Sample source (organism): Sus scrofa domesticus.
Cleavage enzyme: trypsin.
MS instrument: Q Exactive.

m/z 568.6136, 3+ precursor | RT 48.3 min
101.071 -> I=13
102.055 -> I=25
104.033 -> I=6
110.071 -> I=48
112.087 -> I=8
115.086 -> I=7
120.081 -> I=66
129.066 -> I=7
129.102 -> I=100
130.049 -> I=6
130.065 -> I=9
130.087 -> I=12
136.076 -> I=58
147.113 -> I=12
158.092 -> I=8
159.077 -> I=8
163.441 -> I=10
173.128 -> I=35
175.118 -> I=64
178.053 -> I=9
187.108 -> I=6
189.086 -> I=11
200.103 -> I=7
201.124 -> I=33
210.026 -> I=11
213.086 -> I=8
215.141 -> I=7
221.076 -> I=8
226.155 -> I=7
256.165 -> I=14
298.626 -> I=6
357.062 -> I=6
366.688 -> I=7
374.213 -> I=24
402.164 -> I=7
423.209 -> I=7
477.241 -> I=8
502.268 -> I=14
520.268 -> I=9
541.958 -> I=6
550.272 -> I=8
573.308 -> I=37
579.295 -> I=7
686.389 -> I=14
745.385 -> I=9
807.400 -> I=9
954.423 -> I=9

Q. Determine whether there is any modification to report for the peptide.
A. Yes, as follows: oxidation on M3 and oxidation on M8.

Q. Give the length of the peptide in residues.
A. The peptide is 14 residues long.

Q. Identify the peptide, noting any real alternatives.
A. KFM(+15.99)VGYEM(+15.99)LAQAQR (very high)

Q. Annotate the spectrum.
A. imm F at 120.081; y1 at 175.118; imm Y at 136.076; y5 at 573.308; imm E at 102.055; y3 at 374.213; y6 at 686.389; y4 at 502.268; imm Q at 101.071; b7-CH4SO at 807.400; imm R-NH3 at 112.087; y1-NH3 at 158.092; b5 at 579.295; b3 at 423.209

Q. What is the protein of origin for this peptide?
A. Galactose-1-phosphate uridylyltransferase (GALT, A0A4X1UUG9), residues 286 to 299.

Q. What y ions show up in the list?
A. y1, y3, y4, y5 and y6.

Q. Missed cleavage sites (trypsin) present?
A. 1; cleavage was missed after K1.